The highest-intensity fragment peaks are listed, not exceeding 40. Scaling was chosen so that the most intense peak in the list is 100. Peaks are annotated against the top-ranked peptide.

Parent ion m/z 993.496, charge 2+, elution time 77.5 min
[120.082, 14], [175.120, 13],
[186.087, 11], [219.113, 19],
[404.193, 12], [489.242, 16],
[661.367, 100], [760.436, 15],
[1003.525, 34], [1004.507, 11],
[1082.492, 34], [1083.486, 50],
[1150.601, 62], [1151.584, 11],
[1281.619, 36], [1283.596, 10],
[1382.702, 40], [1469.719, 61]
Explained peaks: 175.120 [y1 +R], 661.367 [y5], 760.436 [y6 +V], 1003.525 [y8 +NE], 1150.601 [y9 +F], 1281.619 [y10 +M], 1469.719 [y12 +ST], 219.113 [b2 +FA], 404.193 [b4 +AN], 186.087 [int(AN)], 120.082 [imm(F)]
Possible peptides:
- FAANLSTMFNEVPFLER - 99%
Modifications: none
Bonds covered: 9 of 16
Species: Brucella abortus
Neutral mass: 1984.977 Da

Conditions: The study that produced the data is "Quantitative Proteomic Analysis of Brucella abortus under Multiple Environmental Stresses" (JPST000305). Derived from Brucella abortus. The sample: strain: 104-M; material: cells. Proteins were subjected to digestion with trypsin. Analysis was carried out on Q Exactive.